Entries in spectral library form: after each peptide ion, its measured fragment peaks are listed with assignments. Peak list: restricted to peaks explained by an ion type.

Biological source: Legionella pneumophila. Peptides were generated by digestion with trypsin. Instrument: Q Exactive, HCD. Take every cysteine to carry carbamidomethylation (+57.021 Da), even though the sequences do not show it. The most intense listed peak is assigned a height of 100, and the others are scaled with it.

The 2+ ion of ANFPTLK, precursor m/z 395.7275
458.298 [100] "y4" | 186.088 [96] "b2" | 605.367 [75] "y5" | 169.061 [58] "b2-NH3" | 120.081 [45] "immonium F" | 147.113 [42] "y1" | 702.383 [38] "y6-NH3" | 260.197 [31] "y2" | 361.245 [30] "y3" | 129.103 [22] "y1-H2O"
130.087 [21] "y1-NH3" | 719.411 [18] "y6" | 440.288 [16] "y4-H2O" | 587.356 [14] "y5-H2O" | 294.182 [14] "y5-H2O++" | 158.093 [13] "a2" | 234.124 [13] "NF-CO internal" | 181.097 [10] "PT-H2O internal" | 199.108 [10] "PT internal" | 312.193 [9] "PTL internal"
343.235 [8] "y3-H2O" | 346.177 [7] "FPT internal" | 328.166 [7] "FPT-H2O internal" | 333.156 [6] "b3" | 316.129 [6] "b3-NH3" | 245.129 [6] "FP internal" | 229.653 [6] "y4++" | 459.261 [6] "FPTL internal" | 242.186 [5] "y2-H2O" | 217.134 [5] "FP-CO internal"
262.119 [3] "NF internal"
P(correct): 99%

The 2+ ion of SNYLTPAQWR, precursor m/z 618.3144
657.347 [100] "y5" | 202.082 [87] "b2" | 758.394 [66] "y6" | 136.076 [47] "immonium Y" | 365.145 [39] "b3" | 871.478 [38] "y7" | 1034.541 [16] "y8" | 175.119 [14] "y1" | 185.056 [8] "b2-NH3" | 853.461 [7] "y7-H2O"
249.160 [7] "YL-CO internal" | 215.139 [7] "LT internal" | 277.154 [7] "YL internal" | 361.198 [5] "y2" | 378.202 [5] "YLT internal" | 297.155 [5] "PAQ internal" | 174.087 [5] "a2" | 640.319 [4] "y5-NH3" | 579.277 [4] "b5" | 337.151 [4] "a3"
197.129 [4] "LT-H2O internal" | 348.118 [4] "b3-NH3" | 560.295 [4] "y4" | 478.229 [3] "b4"
P(correct): 99%

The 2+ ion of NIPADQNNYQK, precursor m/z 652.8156
200.139 [100] "a2" | 539.252 [65] "y9++" | 1077.496 [63] "y9" | 909.406 [22] "y7" | 141.102 [19] "PA-CO internal" | 980.443 [18] "y8" | 228.134 [14] "b2" | 169.097 [13] "PA internal" | 129.102 [8] "y1-H2O" | 147.113 [8] "y1"
794.379 [8] "y6" | 284.124 [8] "PAD internal" | 666.320 [8] "y5" | 1060.471 [6] "y9-NH3" | 136.076 [5] "immonium Y" | 640.269 [5] "PADQNN internal" | 530.738 [5] "y9-NH3++" | 552.278 [5] "y4" | 258.145 [4] "y2-NH3" | 412.182 [4] "PADQ internal"
777.353 [4] "y6-NH3" | 130.086 [4] "y1-NH3" | 275.171 [3] "y2" | 526.226 [3] "PADQN internal" | 438.234 [3] "y3" | 530.247 [2] "y9-H2O++" | 892.379 [2] "y7-NH3" | 257.160 [2] "y2-H2O" | 101.071 [2] "immonium Q" | 292.129 [2] "YQ internal"
1059.484 [1] "y9-H2O"
P(correct): 99%